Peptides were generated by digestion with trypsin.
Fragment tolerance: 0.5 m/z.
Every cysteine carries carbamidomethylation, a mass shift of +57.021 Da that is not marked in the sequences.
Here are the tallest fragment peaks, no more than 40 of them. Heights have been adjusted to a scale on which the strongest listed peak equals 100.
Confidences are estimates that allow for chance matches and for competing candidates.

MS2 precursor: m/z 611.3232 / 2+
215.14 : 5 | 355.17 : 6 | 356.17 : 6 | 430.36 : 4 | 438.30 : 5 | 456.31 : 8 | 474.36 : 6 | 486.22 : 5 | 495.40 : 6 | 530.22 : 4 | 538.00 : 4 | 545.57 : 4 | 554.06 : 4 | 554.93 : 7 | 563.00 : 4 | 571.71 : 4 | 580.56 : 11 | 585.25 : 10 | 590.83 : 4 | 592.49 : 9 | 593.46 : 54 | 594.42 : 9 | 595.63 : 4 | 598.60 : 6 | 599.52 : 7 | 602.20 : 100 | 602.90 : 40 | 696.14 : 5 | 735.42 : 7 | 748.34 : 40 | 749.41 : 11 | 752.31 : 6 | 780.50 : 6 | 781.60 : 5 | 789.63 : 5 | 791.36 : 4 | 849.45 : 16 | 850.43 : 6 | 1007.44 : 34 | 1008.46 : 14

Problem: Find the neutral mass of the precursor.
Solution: First m/z − 1.00728, then × 2: 1220.632 Da.

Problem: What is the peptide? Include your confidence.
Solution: LTGTTPEDFIK, 99%

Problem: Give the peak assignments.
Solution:
748.34  y6
849.45  y7
1007.44  y9
554.93  y10++
215.14  b2
474.36  b5
355.17  b4-H2O
456.31  b5-H2O
602.20  precursor-H2O++
749.41  y6 M+1
850.43  y7 M+1
1008.46  y9 M+1

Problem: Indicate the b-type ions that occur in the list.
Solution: b2 and b5.

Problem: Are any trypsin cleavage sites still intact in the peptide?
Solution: The peptide contains none.

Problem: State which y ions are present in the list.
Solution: y6, y7, y9 and y10.

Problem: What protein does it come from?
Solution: Neural-cadherin (CGI_10014372, K1Q7G7), residues 1232 to 1242; number of other genes with the same peptide: 1.